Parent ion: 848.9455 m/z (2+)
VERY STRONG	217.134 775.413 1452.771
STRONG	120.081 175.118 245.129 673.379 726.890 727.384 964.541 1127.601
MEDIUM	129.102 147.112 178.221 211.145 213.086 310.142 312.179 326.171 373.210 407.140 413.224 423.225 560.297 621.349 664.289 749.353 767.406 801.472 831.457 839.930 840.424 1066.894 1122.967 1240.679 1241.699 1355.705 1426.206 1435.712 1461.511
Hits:
  FPPDIYYKIFTHR [99%]
Share of listed intensity explained: 78%; Bond coverage: 12 of 12; Order not fixed by the main ion series: none
Matched peaks: y(1) at 175.12 | y(2) at 312.18 | y(3) at 413.22 | y(4) at 560.30 | y(5) at 673.38 | y(6) at 801.47 | y(7) at 964.54 | y(8) at 1127.60 | y(9) at 1240.68 | y(10) at 1355.71 | y(11) at 1452.77 | y(11)++ at 726.89 | y(12)++ at 775.41 | b(2) at 245.13 | y(11)-NH3 at 1435.71 | a(2) at 217.13 | parent-H2O++ at 839.93 | parent-NH3++ at 840.42 | internal PD at 213.09 | internal PPD at 310.14 | internal PDI at 326.17 | internal PPDI at 423.23 | internal PPDIYY at 749.35 | Imm-F at 120.08

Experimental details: Recorded for this sample: run type: standard. Fragmentation | HCD. No biological sample was used; the peptides were synthesised.